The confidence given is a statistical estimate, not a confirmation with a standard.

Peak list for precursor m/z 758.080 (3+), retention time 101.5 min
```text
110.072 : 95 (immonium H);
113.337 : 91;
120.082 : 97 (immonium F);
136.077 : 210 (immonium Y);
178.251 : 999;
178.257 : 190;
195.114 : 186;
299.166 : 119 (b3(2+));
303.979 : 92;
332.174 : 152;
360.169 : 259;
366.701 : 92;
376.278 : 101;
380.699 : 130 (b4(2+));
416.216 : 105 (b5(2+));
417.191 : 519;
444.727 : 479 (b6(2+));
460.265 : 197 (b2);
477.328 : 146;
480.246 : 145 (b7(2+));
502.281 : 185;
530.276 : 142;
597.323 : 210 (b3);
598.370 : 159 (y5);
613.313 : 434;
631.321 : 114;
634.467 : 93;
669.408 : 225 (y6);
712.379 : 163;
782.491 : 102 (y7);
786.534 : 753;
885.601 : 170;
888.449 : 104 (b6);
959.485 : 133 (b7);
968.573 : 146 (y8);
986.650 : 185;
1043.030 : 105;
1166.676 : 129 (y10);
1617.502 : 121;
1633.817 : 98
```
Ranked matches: {"(tmt)-TEHYAGAFPTWLAPVQVR": 0.99}
Backbone bonds with an ion: 11 of 17
Protein: Threonine--tRNA ligase (thrS, B8FZH0)
Precursor neutral mass: 2271.218 Da
Residues the ladder does not order: T1-E2, P9-T10, P14-R18

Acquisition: Sample organism: Desulfitobacterium hafniense DCB-2. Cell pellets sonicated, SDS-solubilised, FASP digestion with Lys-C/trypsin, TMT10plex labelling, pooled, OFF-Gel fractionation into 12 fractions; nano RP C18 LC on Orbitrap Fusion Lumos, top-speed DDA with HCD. Experimental condition: strain: DCB-2; material: cells; extract: OFF-Gel peptide fraction; fraction: 09. Enzymatic digestion was performed using trypsin. Note that the data were acquired on Orbitrap Fusion Lumos with HCD fragmentation.